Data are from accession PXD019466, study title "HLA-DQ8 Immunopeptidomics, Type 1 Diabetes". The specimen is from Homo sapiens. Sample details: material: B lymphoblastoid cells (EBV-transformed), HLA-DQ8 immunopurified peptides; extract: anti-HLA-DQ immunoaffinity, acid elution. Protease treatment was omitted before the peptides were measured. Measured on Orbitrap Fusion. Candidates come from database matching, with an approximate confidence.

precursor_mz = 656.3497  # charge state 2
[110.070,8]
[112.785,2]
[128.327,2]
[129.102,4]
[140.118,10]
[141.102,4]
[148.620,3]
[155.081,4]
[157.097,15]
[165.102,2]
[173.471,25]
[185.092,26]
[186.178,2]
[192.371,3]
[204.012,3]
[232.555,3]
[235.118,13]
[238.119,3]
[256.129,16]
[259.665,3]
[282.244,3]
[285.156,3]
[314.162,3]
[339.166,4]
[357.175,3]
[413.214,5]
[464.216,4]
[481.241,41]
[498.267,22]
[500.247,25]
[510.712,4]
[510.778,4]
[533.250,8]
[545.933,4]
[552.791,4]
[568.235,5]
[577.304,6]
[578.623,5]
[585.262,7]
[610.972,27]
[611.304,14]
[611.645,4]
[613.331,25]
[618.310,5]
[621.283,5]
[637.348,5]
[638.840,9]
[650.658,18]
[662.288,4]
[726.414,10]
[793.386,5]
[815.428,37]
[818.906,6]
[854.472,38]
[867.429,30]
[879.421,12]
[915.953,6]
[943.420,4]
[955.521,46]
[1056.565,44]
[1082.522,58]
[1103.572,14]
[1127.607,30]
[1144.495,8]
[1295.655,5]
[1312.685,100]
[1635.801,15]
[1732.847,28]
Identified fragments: y3 +HEK = 413.214, y4 +S = 500.247, y5 +I = 613.331, y6 +L = 726.414, y8 +GA = 854.472, y9 +T = 955.521, y10 +T = 1056.565, y11 +A = 1127.607, b2 +SP = 185.092, b3 +A = 256.129, b4 +T = 357.175, y1-H2O = 129.102, b3-H2O = 238.119, b4-H2O = 339.166, a2 = 157.097, immonium H = 110.070
Proposed peptides: {"SPATTGALISHEK": "99%"}
Modified residues: none
Chemical formula: C56H94N16O20
Precursor mass error: +1.4 ppm
Share of listed intensity explained: 33%
Bonds covered: 8 of 12
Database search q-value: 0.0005
Protein match: Huntingtin (HTT, P42858)
Protein's organism: Homo sapiens
Residues whose order the peaks leave open: S1-P2, G6-A7, H11-K13